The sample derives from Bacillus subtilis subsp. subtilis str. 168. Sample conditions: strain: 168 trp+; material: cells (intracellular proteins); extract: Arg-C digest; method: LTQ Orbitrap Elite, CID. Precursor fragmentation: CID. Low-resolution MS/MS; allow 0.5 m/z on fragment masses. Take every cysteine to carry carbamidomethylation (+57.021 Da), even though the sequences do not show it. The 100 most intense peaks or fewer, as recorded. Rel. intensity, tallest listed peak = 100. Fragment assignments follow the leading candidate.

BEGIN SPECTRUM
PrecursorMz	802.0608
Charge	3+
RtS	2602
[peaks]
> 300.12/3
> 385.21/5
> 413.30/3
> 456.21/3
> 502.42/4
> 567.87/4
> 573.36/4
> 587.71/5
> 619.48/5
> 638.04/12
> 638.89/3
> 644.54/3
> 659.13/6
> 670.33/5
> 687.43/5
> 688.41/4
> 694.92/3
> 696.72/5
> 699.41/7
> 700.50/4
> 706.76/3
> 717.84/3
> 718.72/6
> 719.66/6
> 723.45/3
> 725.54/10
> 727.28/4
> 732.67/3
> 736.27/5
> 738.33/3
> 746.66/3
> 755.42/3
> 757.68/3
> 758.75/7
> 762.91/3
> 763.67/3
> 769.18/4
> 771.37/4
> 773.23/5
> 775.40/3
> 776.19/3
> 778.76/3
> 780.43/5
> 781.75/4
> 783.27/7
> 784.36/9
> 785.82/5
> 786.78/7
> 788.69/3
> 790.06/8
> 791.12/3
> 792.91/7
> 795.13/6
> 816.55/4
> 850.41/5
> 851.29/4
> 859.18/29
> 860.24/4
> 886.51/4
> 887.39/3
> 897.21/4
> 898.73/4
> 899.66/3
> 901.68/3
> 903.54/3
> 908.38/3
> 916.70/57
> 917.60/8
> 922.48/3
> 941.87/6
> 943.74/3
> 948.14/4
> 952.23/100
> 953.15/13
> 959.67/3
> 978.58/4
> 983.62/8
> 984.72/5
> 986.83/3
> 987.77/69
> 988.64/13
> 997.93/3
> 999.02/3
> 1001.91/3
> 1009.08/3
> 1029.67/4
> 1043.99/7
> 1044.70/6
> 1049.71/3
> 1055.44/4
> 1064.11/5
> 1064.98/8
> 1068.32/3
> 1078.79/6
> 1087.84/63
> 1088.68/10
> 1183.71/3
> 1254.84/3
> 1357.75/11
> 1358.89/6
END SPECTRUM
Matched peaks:
| m/z | ion |
|---|---|
| 859.18 | y16^2+ |
| 916.70 | y17^2+ |
| 952.23 | y18^2+ |
| 987.77 | y19^2+ |
| 1087.84 | y21^2+ |
| 725.54 | y21^3+ |
| 573.36 | b6 |
| 784.36 | y7-18 |
Possible identities:
1. MVSLAADQPGFLGVESVREADGR 99%
PTMs: none | Elemental formula: C102H166N30O35S | Calculated monoisotopic mass: 2403.1853 Da | Share of listed intensity explained: 44% | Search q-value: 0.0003 | Stretches of unproven order: M1-V2, S3-L4, Q8-R23